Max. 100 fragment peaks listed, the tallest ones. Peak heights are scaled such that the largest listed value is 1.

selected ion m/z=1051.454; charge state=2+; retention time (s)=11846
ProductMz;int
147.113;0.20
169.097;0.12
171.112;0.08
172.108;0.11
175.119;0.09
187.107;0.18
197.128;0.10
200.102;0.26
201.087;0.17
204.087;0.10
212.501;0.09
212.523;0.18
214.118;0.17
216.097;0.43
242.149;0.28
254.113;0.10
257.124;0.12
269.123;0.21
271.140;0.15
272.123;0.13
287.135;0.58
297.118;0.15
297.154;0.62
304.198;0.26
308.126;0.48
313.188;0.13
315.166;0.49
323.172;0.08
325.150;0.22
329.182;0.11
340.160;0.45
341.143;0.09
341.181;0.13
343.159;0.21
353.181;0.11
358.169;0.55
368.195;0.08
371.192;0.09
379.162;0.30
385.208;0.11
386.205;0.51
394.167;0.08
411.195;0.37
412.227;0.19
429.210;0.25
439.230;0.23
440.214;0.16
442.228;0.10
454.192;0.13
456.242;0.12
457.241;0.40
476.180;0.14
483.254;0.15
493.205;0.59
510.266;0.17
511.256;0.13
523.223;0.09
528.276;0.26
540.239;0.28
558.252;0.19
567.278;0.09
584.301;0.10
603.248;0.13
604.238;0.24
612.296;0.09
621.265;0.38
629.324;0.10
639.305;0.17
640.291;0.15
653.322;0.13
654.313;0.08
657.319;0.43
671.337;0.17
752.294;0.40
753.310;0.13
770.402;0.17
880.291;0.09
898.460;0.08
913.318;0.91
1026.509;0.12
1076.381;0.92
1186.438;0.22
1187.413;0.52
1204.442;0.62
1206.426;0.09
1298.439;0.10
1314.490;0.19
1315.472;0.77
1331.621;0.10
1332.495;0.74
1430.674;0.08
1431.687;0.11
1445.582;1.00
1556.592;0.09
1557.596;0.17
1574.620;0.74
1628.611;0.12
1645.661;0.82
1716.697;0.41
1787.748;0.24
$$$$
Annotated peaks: 147.11 y1 +K, 308.13 y2 +C[+58.0055], 379.16 y3 +A, 493.21 y4 +N, 621.27 y5 +Q, 913.32 y7 +C[+58.0055]M, 1076.38 y8 +Y, 1204.44 y9 +Q, 1332.50 y10 +Q, 1445.58 y11 +L, 1574.62 y12 +E, 1645.66 y13 +A, 1716.70 y14 +A, 1787.75 y15 +A, 187.11 b2 +VS, 315.17 b3 +Q, 386.21 b4 +A, 457.24 b5 +A, 528.28 b6 +A, 657.32 b7 +E, 770.40 b8 +L, 898.46 b9 +Q, 1026.51 b10 +Q, 476.18 y4-NH3, 604.24 y5-NH3, 1187.41 y9-NH3, 1315.47 y10-NH3, 1557.60 y12-NH3, 169.10 b2-H2O, 297.15 b3-H2O, 368.20 b4-H2O, 439.23 b5-H2O, 440.21 b5-NH3, 510.27 b6-H2O, 511.26 b6-NH3, 639.31 b7-H2O, 640.29 b7-NH3, 629.32 a7, 172.11 int. QA-CO, 200.10 int. QA, 201.09 int. AE, 214.12 int. AAA, 216.10 int. SQ, 242.15 int. LQ, 254.11 int. AAE-H2O, 257.12 int. QQ, 269.12 int. SQA-H2O, 271.14 int. QAA, 272.12 int. AAE, 287.14 int. SQA, 343.16 int. AAAE, 353.18 int. ELQ-H2O, 358.17 int. SQAA, 371.19 int. ELQ, 385.21 int. AAEL, 442.23 int. AELQ
First choice: VSQAAAELQQYC[+58.0055]MQNAC[+58.0055]K - 0.99
Modified residues: carboxymethylation on C12 and carboxymethylation on C17 | Formula: C85H136N24O32S3 | Theoretical neutral mass: 2100.8915 Da | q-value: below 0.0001 | From protein: Guanine nucleotide-binding protein subunit gamma (GNG10, F7ESA3) | Residues: 28-45 | Organism: Callithrix jacchus | Residues whose order the peaks leave open: V1-S2, C12-M13

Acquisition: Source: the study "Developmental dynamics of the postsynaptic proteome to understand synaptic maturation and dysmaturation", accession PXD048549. Species listed for the study: Callithrix jacchus and Mus musculus. Postsynaptic density purified by differential and sucrose gradient centrifugation; reduction, carboxymethylation, desalting, trypsin digestion; nano-LC C18 250 min gradient on Q Exactive HF-X, positive mode, top-10 data-dependent acquisition, label-free quantification. Experimental condition: health: normal; time: adult; extract: postsynaptic density fraction. Cleavage enzyme: trypsin. Mass spectrometer Q Exactive HF-X, fragmentation HCD.